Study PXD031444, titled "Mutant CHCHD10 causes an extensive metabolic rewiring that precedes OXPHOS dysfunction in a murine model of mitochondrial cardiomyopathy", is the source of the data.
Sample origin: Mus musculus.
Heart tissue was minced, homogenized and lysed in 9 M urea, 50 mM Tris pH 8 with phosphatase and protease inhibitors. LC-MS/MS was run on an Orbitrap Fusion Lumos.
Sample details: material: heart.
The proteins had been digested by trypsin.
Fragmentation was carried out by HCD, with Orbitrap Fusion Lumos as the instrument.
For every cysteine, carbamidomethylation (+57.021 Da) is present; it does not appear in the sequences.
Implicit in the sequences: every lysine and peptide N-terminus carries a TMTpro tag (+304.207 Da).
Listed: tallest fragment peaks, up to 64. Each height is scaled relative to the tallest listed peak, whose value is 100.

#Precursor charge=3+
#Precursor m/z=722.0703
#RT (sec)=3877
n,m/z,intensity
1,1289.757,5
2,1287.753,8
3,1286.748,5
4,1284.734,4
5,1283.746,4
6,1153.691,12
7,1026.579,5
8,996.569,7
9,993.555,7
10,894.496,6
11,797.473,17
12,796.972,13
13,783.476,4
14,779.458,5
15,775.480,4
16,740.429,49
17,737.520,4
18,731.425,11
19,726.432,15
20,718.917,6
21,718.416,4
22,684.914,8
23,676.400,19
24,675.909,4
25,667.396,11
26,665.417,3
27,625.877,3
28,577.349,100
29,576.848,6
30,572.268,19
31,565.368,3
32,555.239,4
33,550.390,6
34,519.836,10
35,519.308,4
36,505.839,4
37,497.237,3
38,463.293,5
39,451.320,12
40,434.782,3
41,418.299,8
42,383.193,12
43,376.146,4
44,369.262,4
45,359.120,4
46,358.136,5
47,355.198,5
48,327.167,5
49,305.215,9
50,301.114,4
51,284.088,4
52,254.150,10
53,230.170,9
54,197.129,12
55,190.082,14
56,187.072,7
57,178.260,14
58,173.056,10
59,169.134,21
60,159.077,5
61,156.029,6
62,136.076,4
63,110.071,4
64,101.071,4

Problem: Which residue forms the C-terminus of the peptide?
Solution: That is glycine (G).

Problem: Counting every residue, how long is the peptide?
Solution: Length: 15 residues.

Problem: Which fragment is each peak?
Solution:
* 190.082 = y2+ +NG
* 376.146 = y4+ +GE
* 572.268 = y6+ +PV
* 737.520 = b1+ +K
* 369.262 = b1++
* 434.782 = b2++ +M
* 463.293 = b3++ +G
* 519.836 = b4++ +L
* 1153.691 = b5+ +D
* 577.349 = b5++
* 625.877 = b6++ +P
* 676.400 = b7++ +T
* 740.429 = b8++ +Q
* 796.972 = b9++ +L
* 173.056 = y2-NH3+
* 301.114 = y3-H2O+
* 358.136 = y4-H2O+
* 359.120 = y4-NH3+
* 555.239 = y6-NH3+
* 667.396 = b7-H2O++
* 731.425 = b8-H2O++
* 159.077 = int(GE-CO)
* 169.134 = int(PV-CO)
* 187.072 = int(GE)
* 197.129 = int(PV)
* 254.150 = int(PVG)
* 327.167 = int(PTQ)
* 383.193 = int(GLDP)
* 497.237 = int(PVGEN)
* 101.071 = immonium Q
* 305.215 = cleaved tag
* 797.473 = b9++ isotope

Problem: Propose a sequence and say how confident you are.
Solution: KMGLDPTQLPVGENG - 99%

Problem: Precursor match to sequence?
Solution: Taking 722.0691 as the calculated m/z, the error equals +1.7 ppm.

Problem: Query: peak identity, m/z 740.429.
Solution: m/z 740.429 represents b8++, namely the first 8 residues (KMGLDPTQ), charge 2+.

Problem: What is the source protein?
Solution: Methylthioribulose-1-phosphate dehydratase (Apip, Q9WVQ5), residues 225 to 239.